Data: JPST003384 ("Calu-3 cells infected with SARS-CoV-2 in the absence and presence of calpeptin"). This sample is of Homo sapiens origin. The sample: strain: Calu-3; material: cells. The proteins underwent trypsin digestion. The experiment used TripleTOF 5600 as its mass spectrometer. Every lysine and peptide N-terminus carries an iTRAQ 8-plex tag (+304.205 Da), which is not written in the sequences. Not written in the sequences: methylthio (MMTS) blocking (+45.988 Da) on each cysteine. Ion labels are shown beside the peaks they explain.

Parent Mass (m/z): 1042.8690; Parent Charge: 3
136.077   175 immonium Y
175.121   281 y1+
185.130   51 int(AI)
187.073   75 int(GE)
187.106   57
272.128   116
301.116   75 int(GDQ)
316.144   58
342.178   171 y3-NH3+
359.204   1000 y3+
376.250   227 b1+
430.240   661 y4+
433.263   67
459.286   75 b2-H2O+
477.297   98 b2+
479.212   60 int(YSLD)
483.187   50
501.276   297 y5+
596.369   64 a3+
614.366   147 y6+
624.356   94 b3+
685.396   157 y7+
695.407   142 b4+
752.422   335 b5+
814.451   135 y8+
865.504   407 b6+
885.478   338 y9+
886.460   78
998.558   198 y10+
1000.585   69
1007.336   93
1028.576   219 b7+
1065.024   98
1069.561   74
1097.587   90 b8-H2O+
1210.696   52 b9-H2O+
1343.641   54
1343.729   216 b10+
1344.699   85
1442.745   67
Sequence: ATFAGLYSLDVGEEGDQAIAEALAAPSR [0.99]
Modified residues: only the fixed ones; Calculated monoisotopic mass: 3125.5824 Da; Share of listed intensity explained: 86%; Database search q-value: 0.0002; Organism: Homo sapiens